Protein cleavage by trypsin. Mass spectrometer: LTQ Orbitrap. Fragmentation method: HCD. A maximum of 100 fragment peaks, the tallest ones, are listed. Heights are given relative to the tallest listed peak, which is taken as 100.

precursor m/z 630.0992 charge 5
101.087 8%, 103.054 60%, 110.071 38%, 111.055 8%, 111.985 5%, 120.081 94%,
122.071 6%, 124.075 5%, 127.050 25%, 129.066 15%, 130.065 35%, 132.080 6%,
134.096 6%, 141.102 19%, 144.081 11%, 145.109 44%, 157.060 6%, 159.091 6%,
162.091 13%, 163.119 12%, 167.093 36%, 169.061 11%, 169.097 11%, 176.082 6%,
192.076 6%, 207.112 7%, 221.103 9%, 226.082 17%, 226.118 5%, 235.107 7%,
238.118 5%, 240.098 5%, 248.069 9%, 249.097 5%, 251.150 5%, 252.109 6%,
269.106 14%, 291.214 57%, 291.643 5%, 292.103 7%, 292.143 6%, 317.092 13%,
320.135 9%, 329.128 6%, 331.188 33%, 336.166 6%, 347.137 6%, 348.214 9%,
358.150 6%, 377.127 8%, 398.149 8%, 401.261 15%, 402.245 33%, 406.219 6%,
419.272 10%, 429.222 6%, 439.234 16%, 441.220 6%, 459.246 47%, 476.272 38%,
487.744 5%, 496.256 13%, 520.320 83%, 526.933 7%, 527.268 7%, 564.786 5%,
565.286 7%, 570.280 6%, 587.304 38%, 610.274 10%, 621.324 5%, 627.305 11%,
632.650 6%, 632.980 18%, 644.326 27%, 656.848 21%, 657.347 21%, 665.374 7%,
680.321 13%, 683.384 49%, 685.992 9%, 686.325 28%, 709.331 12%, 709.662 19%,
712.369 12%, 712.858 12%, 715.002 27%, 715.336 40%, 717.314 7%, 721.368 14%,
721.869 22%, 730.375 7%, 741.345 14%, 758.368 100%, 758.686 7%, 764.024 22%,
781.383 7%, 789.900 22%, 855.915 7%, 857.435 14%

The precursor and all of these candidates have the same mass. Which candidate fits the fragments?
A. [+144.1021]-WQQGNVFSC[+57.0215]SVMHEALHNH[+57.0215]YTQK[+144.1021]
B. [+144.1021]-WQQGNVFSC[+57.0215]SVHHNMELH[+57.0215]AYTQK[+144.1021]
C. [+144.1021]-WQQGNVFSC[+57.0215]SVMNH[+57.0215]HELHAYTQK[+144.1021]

A
How many b and y ions match? 22 for A, 15 for B and 16 for C.

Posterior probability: 85%
Marked peaks:
- y1 +K[+144.1021], 291.21
- y2 +Q, 419.27
- y3 +T, 520.32
- y4 +Y, 683.38
- y5 2+ +H[+57.0215], 439.23
- y6 2+ +N, 496.26
- y7 2+ +H, 564.79
- y8 2+ +L, 621.32
- y9 2+ +A, 656.85
- y10 2+ +E, 721.37
- y11 2+ +H, 789.90
- y11 3+, 526.93
- y14 3+ +SVM, 632.65
- y15 3+ +C[+57.0215], 685.99
- y16 3+ +S, 715.00
- y17 3+ +F, 764.02
- b1 +[+144.1021]-W, 331.19
- b2 +Q, 459.25
- b3 +Q, 587.30
- b4 +G, 644.33
- b5 +N, 758.37
- b6 +V, 857.44
- y2-H2O, 401.26
- y2-NH3, 402.25
- y4-H2O, 665.37
- y6-NH3 2+, 487.74
- y10-H2O 2+, 712.37
- y10-NH3 2+, 712.86
- y11-NH3 2+, 781.38
- b3-NH3, 570.28
- b4-NH3, 627.31
- b5-NH3, 741.35
- a5, 730.38
- internal FS-CO, 207.11
- internal FS, 235.11
- internal SC[+57.0215], 248.07
- internal LH, 251.15
- internal HN, 252.11
- internal MH, 269.11
- internal C[+57.0215]SV-H2O, 329.13
- internal C[+57.0215]SV, 347.14
- internal H[+57.0215]Y, 358.15
- internal MHE, 398.15
- imm. H, 110.07
- imm. F, 120.08
- imm. W, 159.09
- cleaved tag, 145.11
- y11 3+ iso1, 527.27
- y7 2+ iso1, 565.29
- y9 2+ iso1, 657.35
- y16 3+ iso1, 715.34
- y10 2+ iso1, 721.87